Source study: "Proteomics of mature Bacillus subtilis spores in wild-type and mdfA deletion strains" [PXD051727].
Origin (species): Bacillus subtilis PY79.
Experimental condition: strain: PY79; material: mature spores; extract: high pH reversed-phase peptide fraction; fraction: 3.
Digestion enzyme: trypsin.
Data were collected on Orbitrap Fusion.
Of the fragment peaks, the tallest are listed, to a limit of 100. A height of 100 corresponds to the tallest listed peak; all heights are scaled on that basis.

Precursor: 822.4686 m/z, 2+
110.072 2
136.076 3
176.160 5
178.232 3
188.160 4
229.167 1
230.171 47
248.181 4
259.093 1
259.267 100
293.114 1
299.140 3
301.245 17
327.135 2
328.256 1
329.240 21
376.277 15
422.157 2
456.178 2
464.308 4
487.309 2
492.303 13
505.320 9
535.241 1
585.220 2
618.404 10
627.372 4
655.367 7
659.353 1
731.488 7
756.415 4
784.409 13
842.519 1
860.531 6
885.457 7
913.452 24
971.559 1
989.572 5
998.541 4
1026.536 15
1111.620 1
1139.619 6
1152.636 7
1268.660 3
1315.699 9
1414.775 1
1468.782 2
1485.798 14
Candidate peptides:
1. (+229.16)-VYYEELLEK(+229.16) (confidence 0.99)
Modifications: a TMT 6/10/11-plex tag on the N-terminus and a TMT 6/10/11-plex tag on K9
Chemical formula: C72[13C]8H124N12[15N]2O22
Calculated monoisotopic mass: 1642.9224 Da
Precursor mass error: +0.2 ppm
Explained intensity: 67%
Bond coverage: 8 of 8
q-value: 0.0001
Protein: Glutamate--tRNA ligase (gltX, P22250)
Protein's organism: Bacillus subtilis
Neutral mass: 1642.923 Da
Peaks accounted for: [(376.277, "y1"), (505.320, "y2"), (618.404, "y3"), (731.488, "y4"), (860.531, "y5"), (989.572, "y6"), (1152.636, "y7"), (1315.699, "y8"), (329.240, "b1"), (492.303, "b2"), (655.367, "b3"), (784.409, "b4"), (913.452, "b5"), (1026.536, "b6"), (1139.619, "b7"), (1268.660, "b8"), (487.309, "y2-H2O"), (842.519, "y5-H2O"), (971.559, "y6-H2O"), (301.245, "a1"), (464.308, "a2"), (627.372, "a3"), (756.415, "a4"), (885.457, "a5"), (998.541, "a6"), (1111.620, "a7"), (259.093, "internal EE"), (293.114, "internal YE"), (299.140, "internal YY-CO"), (327.135, "internal YY"), (422.157, "internal YEE"), (456.178, "internal YYE"), (535.241, "internal YEEL"), (585.220, "internal YYEE"), (136.076, "imm Y"), (230.171, "cleaved tag")]